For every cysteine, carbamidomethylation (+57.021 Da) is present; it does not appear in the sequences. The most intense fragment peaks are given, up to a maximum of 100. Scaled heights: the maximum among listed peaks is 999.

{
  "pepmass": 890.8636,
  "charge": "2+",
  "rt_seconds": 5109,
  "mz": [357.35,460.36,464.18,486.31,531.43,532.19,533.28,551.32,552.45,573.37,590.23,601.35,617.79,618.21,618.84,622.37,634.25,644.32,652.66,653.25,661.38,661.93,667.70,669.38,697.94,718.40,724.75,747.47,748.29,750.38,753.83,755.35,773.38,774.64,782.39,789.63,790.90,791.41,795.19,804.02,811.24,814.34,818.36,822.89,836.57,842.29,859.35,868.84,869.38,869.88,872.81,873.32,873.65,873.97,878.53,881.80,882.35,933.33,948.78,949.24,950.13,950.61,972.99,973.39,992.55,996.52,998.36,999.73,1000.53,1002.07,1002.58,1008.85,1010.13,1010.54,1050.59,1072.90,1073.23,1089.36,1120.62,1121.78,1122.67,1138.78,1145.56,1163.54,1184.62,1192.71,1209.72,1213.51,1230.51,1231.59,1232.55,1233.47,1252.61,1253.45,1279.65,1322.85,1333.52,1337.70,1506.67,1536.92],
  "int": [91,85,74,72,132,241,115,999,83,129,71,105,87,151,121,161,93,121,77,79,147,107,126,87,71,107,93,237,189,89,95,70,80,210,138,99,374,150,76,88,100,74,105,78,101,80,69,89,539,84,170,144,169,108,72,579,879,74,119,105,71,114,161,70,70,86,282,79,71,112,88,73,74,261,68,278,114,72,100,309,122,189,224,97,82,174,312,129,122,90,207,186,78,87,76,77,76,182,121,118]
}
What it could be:
* QFGDTSFESCAPFCK (near certain)
Modified residues: only the fixed ones; Monoisotopic mass: 1779.7233 Da; Share of listed intensity explained: 30%; Bonds covered: 8 of 14; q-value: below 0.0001; Stretches of unproven order: Q1-D4, P12-K15
Annotation:
551.32  y4
881.80  precursor-H2O²⁺
869.38  y7
998.36  y8
532.19  b5-NH3
1145.56  y9
1232.55  y10
1233.47  y10 isotope
622.37  y5
618.21  b6-H2O
782.39  y6
1213.51  b11-NH3
573.37  y9²⁺
1230.51  b11
1231.59  b11 isotope
552.45  y4 isotope
1333.52  y11
755.35  a7

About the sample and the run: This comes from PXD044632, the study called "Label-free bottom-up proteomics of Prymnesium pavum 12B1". Sample organism: Prymnesium parvum. Conditions of this sample: strain: 12B1; material: lyophilized cell pellet; extract: tryptic peptides (urea/SDS lysate). Enzymatic digestion was performed using trypsin. Mass spectrometer Orbitrap Fusion, fragmentation CID. MS2 resolution: low (0.5 m/z tolerance).